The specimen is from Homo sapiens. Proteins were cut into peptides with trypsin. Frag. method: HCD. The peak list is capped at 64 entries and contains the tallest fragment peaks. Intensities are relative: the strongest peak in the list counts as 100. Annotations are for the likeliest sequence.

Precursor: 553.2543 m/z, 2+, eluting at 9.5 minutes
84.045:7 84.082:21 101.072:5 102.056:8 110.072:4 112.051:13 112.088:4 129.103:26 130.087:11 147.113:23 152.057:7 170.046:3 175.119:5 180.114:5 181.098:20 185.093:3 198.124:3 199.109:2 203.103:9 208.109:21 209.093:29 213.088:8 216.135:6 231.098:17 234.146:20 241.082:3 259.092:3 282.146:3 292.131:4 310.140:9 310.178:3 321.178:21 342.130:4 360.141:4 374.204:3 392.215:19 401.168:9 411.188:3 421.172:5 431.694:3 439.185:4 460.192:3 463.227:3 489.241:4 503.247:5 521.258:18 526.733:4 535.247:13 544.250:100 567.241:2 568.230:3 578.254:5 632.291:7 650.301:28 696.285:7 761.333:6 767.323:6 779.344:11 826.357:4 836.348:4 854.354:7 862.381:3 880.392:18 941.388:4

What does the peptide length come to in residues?
It contains 10 residues.

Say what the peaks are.
y1 = 147.11; y2 = 234.15; y3 = 321.18; y4 = 392.22; y5 = 521.26; y6 = 650.30; y7 = 779.34; y8 = 880.39; y1-H2O = 129.10; y1-NH3 = 130.09; y2-H2O = 216.14; y4-H2O = 374.20; y5-H2O = 503.25; y6-H2O = 632.29; y7-H2O = 761.33; y8-H2O = 862.38; y8-H2O++ = 431.69; b2-H2O = 208.11; b2-NH3 = 209.09; b3-NH3 = 310.14; b4-NH3 = 439.19; b5-H2O = 567.24; b5-NH3 = 568.23; b6-H2O = 696.29; b7-H2O = 767.32; b8-H2O = 854.35; b9-H2O = 941.39; a1 = 101.07; a2 = 198.12; precursor-H2O++ = 544.25; internal PT-H2O = 181.10; internal PT = 199.11; internal TE-CO = 203.10; internal TE-H2O = 213.09; internal TE = 231.10; internal EE-H2O = 241.08; internal EE = 259.09; internal TEE-H2O = 342.13; internal TEE = 360.14; imm(E-H2O) = 84.05; imm(K-NH3) = 84.08; imm(E) = 102.06

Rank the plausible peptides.
- QPTEEEASSK (0.99)

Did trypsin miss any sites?
The peptide contains none.

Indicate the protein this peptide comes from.
Splicing factor 3A subunit 1 (SF3A1, Q15459), residues 21 to 30.

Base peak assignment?
m/z: 544.250 | Ion: precursor-H2O++ | Description: the whole peptide after loss of water

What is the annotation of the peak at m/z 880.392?
m/z 880.392 represents y8, namely the last 8 residues (TEEEASSK), charge 1+.